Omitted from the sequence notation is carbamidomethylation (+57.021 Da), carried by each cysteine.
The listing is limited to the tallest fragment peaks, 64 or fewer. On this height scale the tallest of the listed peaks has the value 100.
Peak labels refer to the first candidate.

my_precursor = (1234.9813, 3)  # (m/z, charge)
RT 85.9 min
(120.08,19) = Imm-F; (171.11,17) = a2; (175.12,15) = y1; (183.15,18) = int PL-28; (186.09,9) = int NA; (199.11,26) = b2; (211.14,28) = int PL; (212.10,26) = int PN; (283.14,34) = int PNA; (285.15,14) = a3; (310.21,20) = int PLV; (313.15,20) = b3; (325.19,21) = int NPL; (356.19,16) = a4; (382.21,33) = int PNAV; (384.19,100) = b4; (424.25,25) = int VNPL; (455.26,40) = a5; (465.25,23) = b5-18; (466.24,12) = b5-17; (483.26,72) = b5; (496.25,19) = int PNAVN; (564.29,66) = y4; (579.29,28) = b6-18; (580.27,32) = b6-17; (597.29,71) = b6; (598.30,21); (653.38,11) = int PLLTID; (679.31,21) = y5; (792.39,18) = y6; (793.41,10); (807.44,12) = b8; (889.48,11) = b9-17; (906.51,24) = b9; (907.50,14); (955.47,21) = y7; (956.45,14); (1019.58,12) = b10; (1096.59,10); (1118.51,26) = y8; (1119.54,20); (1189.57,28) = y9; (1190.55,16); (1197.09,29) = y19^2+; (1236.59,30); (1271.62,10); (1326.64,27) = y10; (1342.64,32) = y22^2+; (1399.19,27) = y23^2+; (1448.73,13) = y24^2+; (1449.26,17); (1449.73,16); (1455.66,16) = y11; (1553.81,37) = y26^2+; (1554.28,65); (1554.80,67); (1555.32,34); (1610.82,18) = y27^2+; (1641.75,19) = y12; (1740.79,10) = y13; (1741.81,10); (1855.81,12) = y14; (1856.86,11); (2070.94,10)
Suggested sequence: TPNAVNPLVLGSFPLLTIDVWEHAYYLDFQNR (90%)
PTMs: none
Formula: C174H256N42O48
Bond coverage: 21 of 31
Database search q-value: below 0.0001
Protein match: Superoxide dismutase [Fe] 1, chloroplastic (FSD1, P21276)
Position in protein: 151-182
Precursor neutral mass: 3701.922 Da
Order not fixed by the main ion series: T1-P2, P7-L8, G11-F13, P14-I18, F29-N31

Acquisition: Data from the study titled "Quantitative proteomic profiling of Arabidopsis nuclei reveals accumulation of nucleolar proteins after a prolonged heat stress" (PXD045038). The sample was taken from Arabidopsis thaliana. Sample details: strain: Col-0; material: seedling nuclei; time: 15-day-old seedlings; medium: MS medium with 1% sucrose; extract: nuclear protein extract. For digestion, trypsin was used. Instrument = Q Exactive Plus.